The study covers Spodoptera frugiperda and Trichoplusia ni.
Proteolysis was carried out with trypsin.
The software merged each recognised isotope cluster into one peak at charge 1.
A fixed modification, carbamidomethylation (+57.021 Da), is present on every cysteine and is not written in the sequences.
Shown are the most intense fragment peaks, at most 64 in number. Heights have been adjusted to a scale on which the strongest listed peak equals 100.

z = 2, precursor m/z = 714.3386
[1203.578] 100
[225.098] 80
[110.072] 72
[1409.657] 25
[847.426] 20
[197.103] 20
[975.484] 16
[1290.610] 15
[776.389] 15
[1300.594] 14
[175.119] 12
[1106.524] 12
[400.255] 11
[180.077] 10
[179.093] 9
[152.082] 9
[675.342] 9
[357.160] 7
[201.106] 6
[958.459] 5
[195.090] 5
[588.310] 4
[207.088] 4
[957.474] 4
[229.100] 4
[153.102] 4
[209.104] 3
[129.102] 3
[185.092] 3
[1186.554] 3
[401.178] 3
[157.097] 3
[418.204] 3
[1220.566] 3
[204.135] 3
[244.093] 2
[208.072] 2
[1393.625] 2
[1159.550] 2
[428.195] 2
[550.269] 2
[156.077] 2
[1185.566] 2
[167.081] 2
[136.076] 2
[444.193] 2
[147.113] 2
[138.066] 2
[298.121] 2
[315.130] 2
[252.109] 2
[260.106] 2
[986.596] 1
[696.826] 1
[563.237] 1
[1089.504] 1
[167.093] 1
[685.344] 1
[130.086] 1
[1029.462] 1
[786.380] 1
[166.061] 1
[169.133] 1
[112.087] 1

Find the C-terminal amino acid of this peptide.
R, that is, arginine.

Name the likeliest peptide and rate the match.
1. HSPMQATSGINER (confidence 0.99)

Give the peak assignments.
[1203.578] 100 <y11>
[225.098] 80 <b2>
[110.072] 72 <immonium H>
[1409.657] 25 <?>
[847.426] 20 <y8>
[197.103] 20 <a2>
[975.484] 16 <y9>
[1290.610] 15 <y12>
[776.389] 15 <y7>
[1300.594] 14 <?>
[175.119] 12 <y1>
[1106.524] 12 <y10>
[400.255] 11 <?>
[180.077] 10 <?>
[179.093] 9 <?>
[152.082] 9 <?>
[675.342] 9 <y6>
[357.160] 7 <internal-PMQ>
[201.106] 6 <internal-PM-CO>
[958.459] 5 <y9-NH3>
[195.090] 5 <?>
[588.310] 4 <y5>
[207.088] 4 <b2-H2O>
[957.474] 4 <y9-H2O>
[229.100] 4 <internal-PM>
[153.102] 4 <?>
[209.104] 3 <?>
[129.102] 3 <?>
[185.092] 3 <internal-SP>
[1186.554] 3 <y11-NH3>
[401.178] 3 <y3-NH3>
[157.097] 3 <internal-SP-CO>
[418.204] 3 <y3>
[1220.566] 3 <?>
[204.135] 3 <?>
[244.093] 2 <internal-NE>
[208.072] 2 <?>
[1393.625] 2 <?>
[1159.550] 2 <?>
[428.195] 2 <internal-PMQA>
[550.269] 2 <?>
[156.077] 2 <?>
[1185.566] 2 <y11-H2O>
[167.081] 2 <internal-SP-H2O>
[136.076] 2 <?>
[444.193] 2 <internal-SPMQ>
[147.113] 2 <?>
[138.066] 2 <?>
[298.121] 2 <?>
[315.130] 2 <?>
[252.109] 2 <?>
[260.106] 2 <internal-MQ>
[986.596] 1 <?>
[696.826] 1 <?>
[563.237] 1 <b5-H2O>
[1089.504] 1 <y10-NH3>
[167.093] 1 <?>
[685.344] 1 <?>
[130.086] 1 <?>
[1029.462] 1 <?>
[786.380] 1 <?>
[166.061] 1 <?>
[169.133] 1 <?>
[112.087] 1 <immonium R-NH3>

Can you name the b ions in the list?
b2.

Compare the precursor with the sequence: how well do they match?
theoretical_mz=714.3384; error=+0.2 ppm.

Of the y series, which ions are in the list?
y1, y3, y5, y6, y7, y8, y9, y10, y11 and y12.